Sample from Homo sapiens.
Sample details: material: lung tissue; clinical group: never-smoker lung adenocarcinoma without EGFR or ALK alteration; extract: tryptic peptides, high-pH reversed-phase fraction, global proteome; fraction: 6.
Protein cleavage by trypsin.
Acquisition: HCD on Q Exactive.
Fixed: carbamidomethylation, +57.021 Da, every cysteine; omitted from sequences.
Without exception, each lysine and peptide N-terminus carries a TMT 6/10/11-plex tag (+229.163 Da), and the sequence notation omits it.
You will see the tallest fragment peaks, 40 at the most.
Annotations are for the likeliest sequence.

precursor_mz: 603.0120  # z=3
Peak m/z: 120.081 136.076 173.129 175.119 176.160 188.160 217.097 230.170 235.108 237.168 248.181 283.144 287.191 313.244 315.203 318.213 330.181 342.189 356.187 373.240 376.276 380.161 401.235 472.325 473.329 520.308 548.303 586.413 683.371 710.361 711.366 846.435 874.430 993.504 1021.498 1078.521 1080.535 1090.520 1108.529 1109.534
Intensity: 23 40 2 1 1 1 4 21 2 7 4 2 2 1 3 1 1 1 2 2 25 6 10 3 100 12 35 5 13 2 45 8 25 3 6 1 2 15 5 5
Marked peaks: y1 376.276, y2 473.329, y2 2+ 237.168, y3 586.413, b1 287.191, b2 401.235, b3 548.303, b4 711.366, b5 874.430, b6 1021.498, b7 1108.529, b7-H2O 1090.520, a2 373.240, a3 520.308, a4 683.371, a5 846.435, a6 993.504, a7 1080.535, internal FS-H2O 217.097, internal FS 235.108, F immonium 120.081, Y immonium 136.076, whole tag 230.170, b7 13C 1109.534
Likeliest peptide: GNFYYFSLIPK 99%
Monoisotopic mass: 1806.0122 Da
Mass error: +1.1 ppm
Explained intensity: 93%
Backbone bonds with an ion: 10 of 10
Protein's organism: Homo sapiens
Observed mass: 1806.014 Da